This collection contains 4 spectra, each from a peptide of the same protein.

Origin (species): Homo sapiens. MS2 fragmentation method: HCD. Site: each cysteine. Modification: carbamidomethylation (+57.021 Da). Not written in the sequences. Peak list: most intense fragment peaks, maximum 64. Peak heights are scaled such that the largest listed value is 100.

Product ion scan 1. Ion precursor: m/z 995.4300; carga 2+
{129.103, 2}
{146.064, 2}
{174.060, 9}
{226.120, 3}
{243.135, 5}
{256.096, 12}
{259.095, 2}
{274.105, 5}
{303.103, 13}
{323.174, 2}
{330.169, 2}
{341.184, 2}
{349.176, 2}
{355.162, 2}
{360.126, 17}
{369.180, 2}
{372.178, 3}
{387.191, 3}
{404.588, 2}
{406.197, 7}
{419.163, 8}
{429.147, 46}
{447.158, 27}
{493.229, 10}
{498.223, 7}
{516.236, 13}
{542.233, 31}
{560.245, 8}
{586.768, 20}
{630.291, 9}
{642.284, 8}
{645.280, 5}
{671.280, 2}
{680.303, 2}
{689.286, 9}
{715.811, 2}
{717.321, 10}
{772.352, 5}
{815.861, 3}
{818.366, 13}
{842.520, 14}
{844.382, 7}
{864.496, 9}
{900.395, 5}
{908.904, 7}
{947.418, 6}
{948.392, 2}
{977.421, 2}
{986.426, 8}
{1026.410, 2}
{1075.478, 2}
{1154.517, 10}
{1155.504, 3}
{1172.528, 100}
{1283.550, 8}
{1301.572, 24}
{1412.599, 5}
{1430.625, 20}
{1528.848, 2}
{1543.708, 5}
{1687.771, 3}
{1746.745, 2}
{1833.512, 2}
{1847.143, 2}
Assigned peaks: 349.176 y3 +SDK, 406.197 y4 +G, 493.229 y5 +S, 630.291 y6 +H, 717.321 y7 +S, 818.366 y8 +T, 947.418 y9 +E, 1075.478 y10 +Q, 1172.528 y11 +P, 586.768 y11++, 1301.572 y12 +E, 1430.625 y13 +E, 715.811 y13++, 1543.708 y14 +L, 772.352 y14++, 815.861 y15++ +S, 1687.771 y16 +G, 844.382 y16++, 908.904 y17++ +E, 174.060 b1 +[+42.0106]-M, 303.103 b2 +E, 360.126 b3 +G, 447.158 b4 +S, 560.245 b5 +L, 689.286 b6 +E, 129.103 y1-H2O, 1154.517 y11-H2O, 1155.504 y11-NH3, 1283.550 y12-H2O, 642.284 y12-H2O++, 1412.599 y13-H2O, 900.395 y17-NH3++, 429.147 b4-H2O, 542.233 b5-H2O, 671.280 b6-H2O, 1026.410 b9-NH3, 146.064 a1, 419.163 a4, 986.426 p-H2O++, 226.120 internal PQ, 243.135 internal LE, 256.096 internal EGS-H2O, 259.095 internal EE, 274.105 internal EGS, 330.169 internal SLE, 355.162 internal EPQ, 372.178 internal LEE, 387.191 internal EGSL, 680.303 internal PQETSH
Best hit: [+42.0106]-MEGSLEEPQETSHSGSDK
Reliability: 99%

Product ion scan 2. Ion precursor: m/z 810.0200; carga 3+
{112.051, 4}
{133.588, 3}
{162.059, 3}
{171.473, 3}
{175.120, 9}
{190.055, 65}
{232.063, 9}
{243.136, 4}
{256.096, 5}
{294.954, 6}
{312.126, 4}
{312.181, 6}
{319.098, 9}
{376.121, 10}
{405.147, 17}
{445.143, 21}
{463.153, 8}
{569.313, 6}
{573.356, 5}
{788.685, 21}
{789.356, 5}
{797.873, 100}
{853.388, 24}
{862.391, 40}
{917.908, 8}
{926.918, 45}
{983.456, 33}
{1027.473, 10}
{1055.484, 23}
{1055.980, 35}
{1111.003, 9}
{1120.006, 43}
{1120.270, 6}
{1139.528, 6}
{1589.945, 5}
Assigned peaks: 175.120 y1 +R, 312.181 y2 +H, 1139.528 y10, 797.873 y14++, 862.391 y15++ +E, 926.918 y16++ +E, 983.456 y17++ +L, 1055.484 y19++ +GS, 1120.006 y20++ +E, 190.055 b1 +[+42.0106]-M[+15.9949], 319.098 b2 +E, 376.121 b3 +G, 463.153 b4 +S, 789.356 y14-NH3++, 853.388 y15-H2O++, 917.908 y16-H2O++, 1111.003 y20-H2O++, 445.143 b4-H2O, 162.059 a1, 788.685 p-CH4SO+++, 243.136 internal LE, 1055.980 y19++ M+1
Best hit: [+42.0106]-M[+15.9949]EGSLEEPQETSHSGSDKEHR
Reliability: 99%

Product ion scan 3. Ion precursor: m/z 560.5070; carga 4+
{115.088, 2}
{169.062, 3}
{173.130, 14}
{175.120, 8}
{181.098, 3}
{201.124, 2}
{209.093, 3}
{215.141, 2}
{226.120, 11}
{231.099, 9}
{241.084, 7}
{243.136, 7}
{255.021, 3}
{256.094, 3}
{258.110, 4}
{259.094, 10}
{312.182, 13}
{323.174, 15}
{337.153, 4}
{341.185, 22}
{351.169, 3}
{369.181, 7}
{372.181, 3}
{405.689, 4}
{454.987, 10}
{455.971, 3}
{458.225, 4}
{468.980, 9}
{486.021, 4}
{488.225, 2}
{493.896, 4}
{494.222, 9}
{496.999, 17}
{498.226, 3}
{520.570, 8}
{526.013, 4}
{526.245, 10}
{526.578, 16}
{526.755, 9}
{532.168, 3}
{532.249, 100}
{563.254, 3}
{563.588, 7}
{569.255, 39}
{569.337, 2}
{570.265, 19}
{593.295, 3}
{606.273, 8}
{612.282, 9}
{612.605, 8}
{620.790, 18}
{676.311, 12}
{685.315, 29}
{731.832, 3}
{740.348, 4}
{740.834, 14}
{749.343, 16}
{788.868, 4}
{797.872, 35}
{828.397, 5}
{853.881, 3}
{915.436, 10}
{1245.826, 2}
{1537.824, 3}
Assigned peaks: 175.120 y1 +R, 312.182 y2 +H, 828.397 y7, 915.436 y8 +S, 458.225 y8++, 526.755 y9++ +H, 570.265 y10++ +S, 620.790 y11++ +T, 685.315 y12++ +E, 749.343 y13++ +Q, 797.872 y14++ +P, 532.249 y14+++, 612.282 y11-NH3++, 676.311 y12-H2O++, 740.348 y13-H2O++, 740.834 y13-NH3++, 788.868 y14-H2O++, 853.881 y15-NH3++, 169.062 b2-H2O, 256.094 b3-H2O, 369.181 b4-H2O, 498.226 b5-H2O, 173.130 internal SL-CO, 201.124 internal SL, 215.141 internal LE-CO, 226.120 internal PQ, 231.099 internal ET, 241.084 internal EE-H2O, 243.136 internal LE, 258.110 internal QE, 259.094 internal EE, 372.181 internal LEE
Best hit: EGSLEEPQETSHSGSDKEHR
Reliability: 99%

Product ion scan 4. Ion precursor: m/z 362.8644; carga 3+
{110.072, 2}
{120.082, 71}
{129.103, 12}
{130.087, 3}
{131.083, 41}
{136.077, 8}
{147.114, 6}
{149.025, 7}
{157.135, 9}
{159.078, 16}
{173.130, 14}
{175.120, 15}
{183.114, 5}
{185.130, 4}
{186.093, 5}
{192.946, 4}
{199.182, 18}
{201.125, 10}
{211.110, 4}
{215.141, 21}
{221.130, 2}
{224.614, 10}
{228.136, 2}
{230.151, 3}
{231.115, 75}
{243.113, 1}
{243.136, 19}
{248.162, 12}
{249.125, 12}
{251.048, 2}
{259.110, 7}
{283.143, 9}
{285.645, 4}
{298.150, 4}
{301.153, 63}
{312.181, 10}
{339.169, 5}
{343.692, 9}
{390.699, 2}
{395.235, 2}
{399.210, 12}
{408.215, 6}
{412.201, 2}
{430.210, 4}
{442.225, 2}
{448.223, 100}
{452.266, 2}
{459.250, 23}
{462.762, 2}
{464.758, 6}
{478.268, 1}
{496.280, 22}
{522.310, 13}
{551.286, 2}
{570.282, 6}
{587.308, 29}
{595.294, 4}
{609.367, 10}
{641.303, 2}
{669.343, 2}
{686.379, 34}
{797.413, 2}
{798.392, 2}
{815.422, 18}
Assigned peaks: 175.120 y1 +R, 312.181 y2 +H, 459.250 y3 +F, 587.308 y4 +Q, 686.379 y5 +V, 343.692 y5++, 815.422 y6 +E, 408.215 y6++, 464.758 y7++ +L, 159.078 b2 +SA, 442.225 y3-NH3, 570.282 y4-NH3, 285.645 y4-NH3++, 797.413 y6-H2O, 798.392 y6-NH3, 399.210 y6-H2O++, 448.223 b8-NH3++, 131.083 a2, 157.135 internal AL-CO, 185.130 internal AL, 215.141 internal LE-CO, 228.136 internal VQ, 243.136 internal LE, 110.072 Imm-H, 120.082 Imm-F
Best hit: SALEVQFHR
Reliability: 99%

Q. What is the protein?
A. Regulator of nonsense transcripts 3A (UPF3A, Q9H1J1).

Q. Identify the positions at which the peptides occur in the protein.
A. SALEVQFHR (27-35), MEGSLEEPQETSHSGSDK (326-343), MEGSLEEPQETSHSGSDKEHR (326-346), EGSLEEPQETSHSGSDKEHR (327-346).

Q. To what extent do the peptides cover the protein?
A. 30 of 476 residues (6%).